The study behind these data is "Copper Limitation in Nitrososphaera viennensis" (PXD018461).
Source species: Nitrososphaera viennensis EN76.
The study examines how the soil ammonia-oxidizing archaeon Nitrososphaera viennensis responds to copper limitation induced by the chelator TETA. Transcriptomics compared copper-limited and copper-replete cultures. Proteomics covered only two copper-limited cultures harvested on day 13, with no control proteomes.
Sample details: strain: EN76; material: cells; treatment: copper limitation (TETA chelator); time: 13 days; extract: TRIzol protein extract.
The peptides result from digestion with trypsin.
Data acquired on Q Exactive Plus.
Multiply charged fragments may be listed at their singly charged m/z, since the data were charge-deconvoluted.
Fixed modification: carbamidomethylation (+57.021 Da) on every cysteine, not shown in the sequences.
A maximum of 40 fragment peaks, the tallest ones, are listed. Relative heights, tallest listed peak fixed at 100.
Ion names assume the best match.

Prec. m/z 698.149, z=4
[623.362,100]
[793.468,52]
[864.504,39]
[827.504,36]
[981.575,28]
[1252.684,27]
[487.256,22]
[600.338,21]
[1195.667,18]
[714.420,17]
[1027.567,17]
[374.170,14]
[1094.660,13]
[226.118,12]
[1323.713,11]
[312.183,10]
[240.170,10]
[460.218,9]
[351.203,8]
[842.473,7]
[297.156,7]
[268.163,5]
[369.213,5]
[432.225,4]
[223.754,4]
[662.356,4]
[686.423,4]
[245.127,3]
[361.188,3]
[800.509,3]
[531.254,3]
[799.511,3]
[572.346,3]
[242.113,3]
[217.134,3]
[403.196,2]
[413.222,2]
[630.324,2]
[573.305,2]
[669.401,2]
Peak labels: int PF-CO at 217.134, int AGP at 226.118, int PF at 245.127, int IPG at 268.163, int AGPA at 297.156, y2 at 312.183, int PGIT at 369.213, int PFE at 374.170, int PAYA at 403.196, y3 at 413.222, int PAYAG at 460.218, int PFEI at 487.256, int PAYAGI at 573.305, int PFEII at 600.338, y5 at 623.362, y13(2+) at 662.356, a6 at 686.423, b6 at 714.420, y7 at 793.468, a7 at 799.511, b7 at 827.504, y8 at 864.504, b9 at 981.575, y9 at 1027.567, b10 at 1094.660, y11 at 1195.667, y12 at 1252.684, y13 at 1323.713
Top candidate: KVPFEIIPGITSAIAGPAYAGIPLTHR [firm]
Calculated mass: 2788.5640 Da
Matched intensity: 90%
Cleavages seen: 13 of 26
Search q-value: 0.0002
Species: Nitrososphaera viennensis
Observed mass: 2788.567 Da